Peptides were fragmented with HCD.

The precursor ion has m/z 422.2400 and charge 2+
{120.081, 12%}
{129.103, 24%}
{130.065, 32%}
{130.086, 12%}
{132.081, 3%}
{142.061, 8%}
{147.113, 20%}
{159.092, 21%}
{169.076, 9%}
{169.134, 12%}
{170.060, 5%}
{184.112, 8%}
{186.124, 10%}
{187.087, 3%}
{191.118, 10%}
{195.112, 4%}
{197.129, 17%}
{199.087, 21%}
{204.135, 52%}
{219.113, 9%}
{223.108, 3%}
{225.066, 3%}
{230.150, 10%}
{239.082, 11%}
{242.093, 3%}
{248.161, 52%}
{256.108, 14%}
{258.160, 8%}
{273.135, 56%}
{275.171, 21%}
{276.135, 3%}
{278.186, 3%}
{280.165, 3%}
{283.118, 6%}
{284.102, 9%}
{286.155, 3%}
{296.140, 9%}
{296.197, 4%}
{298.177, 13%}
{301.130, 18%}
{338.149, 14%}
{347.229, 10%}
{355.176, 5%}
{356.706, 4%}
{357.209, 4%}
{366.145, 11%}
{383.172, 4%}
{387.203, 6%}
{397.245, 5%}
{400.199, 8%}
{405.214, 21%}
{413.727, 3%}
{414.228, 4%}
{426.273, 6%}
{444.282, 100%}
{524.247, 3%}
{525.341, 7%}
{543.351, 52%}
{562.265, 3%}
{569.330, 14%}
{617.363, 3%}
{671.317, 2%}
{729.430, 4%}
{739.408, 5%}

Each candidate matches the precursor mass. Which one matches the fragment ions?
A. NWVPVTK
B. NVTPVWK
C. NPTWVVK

(A)

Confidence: secure, 99%
Assigned peaks: y1-18 129.103 | y1-17 130.086 | y1 147.113 | immonium W 159.092 | int. VP-28 169.134 | int. VP 197.129 | y2-18 230.150 | y2 248.161 | int. WV-28 258.160 | a2 273.135 | int. PVT-18 280.165 | b2-18 283.118 | b2-17 284.102 | int. WV 286.155 | int. VPV 296.197 | int. PVT 298.177 | b2 301.130 | y3 347.229 | y6-17^2+ 356.706 | b3-17 383.172 | int. VPVT 397.245 | b3 400.199 | parent-17^2+ 413.727 | y4-18 426.273 | y4 444.282 | y5-18 525.341 | y5 543.351 | y6 729.430